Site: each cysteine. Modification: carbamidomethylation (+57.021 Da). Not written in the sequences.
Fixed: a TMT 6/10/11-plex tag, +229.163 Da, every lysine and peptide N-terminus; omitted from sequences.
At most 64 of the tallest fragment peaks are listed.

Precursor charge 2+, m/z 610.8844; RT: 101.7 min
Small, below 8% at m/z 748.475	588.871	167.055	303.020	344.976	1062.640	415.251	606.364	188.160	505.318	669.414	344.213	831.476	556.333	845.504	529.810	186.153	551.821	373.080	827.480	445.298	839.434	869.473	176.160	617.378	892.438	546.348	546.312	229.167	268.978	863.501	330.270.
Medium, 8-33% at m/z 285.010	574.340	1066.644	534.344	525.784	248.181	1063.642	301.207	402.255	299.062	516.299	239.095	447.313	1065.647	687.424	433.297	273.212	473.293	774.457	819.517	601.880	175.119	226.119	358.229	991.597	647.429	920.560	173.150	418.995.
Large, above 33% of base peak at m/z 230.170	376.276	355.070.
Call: ATATISAK
Probability correct: 99%
Modifications: only the fixed ones; Formula: C48[13C]8H99N11[15N]2O16; Theoretical neutral mass: 1219.7542 Da; Backbone bonds with an ion: 7 of 7; Source protein: WW domain-binding protein 11 (WBP11, Q9Y2W2); Protein positions: 558-565; Neutral mass: 1219.754 Da
Labelled peaks:
y1	376.276
y2	447.313
y3	534.344
y4	647.429
y5	748.475
y6	819.517
y7	920.560
b1	301.207
b2	402.255
b3	473.293
b4	574.340
b5	687.424
b6	774.457
b4-H2O	556.333
b5-H2O	669.414
b7-H2O	827.480
a1	273.212
a3	445.298
a4	546.348
parent-H2O^2+	601.880
intact tag	230.170

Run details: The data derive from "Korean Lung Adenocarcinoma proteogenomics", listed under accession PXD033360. The origin of the sample is Homo sapiens. Sample conditions: material: lung tissue; clinical group: never-smoker lung adenocarcinoma without EGFR or ALK alteration; extract: tryptic peptides, high-pH reversed-phase fraction, global proteome; fraction: 8. Peptides were generated by digestion with trypsin. Spectra were acquired by HCD fragmentation; the instrument was Q Exactive.